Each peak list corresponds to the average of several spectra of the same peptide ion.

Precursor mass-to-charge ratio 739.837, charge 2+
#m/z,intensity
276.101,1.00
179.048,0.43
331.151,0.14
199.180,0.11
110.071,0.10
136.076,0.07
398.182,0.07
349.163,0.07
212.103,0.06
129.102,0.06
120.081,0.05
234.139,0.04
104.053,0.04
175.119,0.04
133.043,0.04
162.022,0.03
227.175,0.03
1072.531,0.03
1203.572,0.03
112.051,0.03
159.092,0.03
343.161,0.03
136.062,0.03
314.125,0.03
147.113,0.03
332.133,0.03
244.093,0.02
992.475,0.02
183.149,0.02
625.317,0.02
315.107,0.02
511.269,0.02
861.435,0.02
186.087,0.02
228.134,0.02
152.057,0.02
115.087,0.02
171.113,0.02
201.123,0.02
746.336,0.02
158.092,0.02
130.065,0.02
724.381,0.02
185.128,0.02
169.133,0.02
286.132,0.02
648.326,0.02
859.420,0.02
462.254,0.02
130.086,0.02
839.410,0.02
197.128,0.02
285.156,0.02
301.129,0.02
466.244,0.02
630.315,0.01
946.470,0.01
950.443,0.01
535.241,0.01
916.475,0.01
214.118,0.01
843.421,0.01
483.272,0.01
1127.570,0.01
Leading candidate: NPHPNWIVGGMPC[+57.0215]
Probability correct: 0.99
Chemical formula: C65H95N19O17S2 | Explained intensity: 65% | Bond coverage: 7 of 12 | Protein match: Hydrogenase-1 large chain (hyaB, P0ACD8) | Organism: Escherichia coli
Annotated peaks: 104.053 = immonium M | 110.071 = immonium H | 133.043 = immonium C(cam) | 159.092 = immonium W | 179.048 = y(1) | 212.103 = b(2) | 214.118 = VGG internal | 276.101 = y(2) | 301.129 = NW internal | 331.151 = b(3)-H2O | 332.133 = b(3)-NH3 | 349.163 = b(3) | 398.182 = PNW internal | 511.269 = PNWI internal | 535.241 = HPNW internal | 746.336 = b(6) | 859.420 = b(7) | 1072.531 = b(10) | 1203.572 = b(11)

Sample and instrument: Taxon: Escherichia coli. Frag. method: HCD.